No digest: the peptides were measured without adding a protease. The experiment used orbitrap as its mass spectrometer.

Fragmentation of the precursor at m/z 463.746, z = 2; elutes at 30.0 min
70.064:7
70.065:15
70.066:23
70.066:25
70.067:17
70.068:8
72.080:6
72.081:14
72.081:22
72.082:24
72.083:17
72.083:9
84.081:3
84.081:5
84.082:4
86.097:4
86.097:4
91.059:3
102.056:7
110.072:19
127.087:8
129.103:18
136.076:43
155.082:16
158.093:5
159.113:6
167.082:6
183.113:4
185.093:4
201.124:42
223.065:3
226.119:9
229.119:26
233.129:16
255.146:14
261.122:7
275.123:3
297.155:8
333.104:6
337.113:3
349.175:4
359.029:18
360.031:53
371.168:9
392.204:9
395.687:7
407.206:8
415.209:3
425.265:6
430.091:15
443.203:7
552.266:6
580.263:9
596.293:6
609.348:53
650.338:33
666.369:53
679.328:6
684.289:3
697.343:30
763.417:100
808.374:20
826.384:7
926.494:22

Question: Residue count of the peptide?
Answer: It contains 8 residues.

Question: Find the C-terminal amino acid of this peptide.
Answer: Leucine or isoleucine, symbol L/I.

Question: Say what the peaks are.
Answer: {"425.265": "y3 +HRI", "609.348": "y5 +PS", "666.369": "y6 +G", "763.417": "y7 +P", "261.122": "b2 +YP", "233.129": "a2", "70.065": "imm P", "86.097": "imm L/I", "110.072": "imm H", "136.076": "imm Y"}

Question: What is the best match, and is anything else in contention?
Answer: YPGPSHRI 95%

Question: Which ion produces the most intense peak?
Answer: m/z 763.417, ion y7, the last 7 residues (PGPSHRI), charge 1+.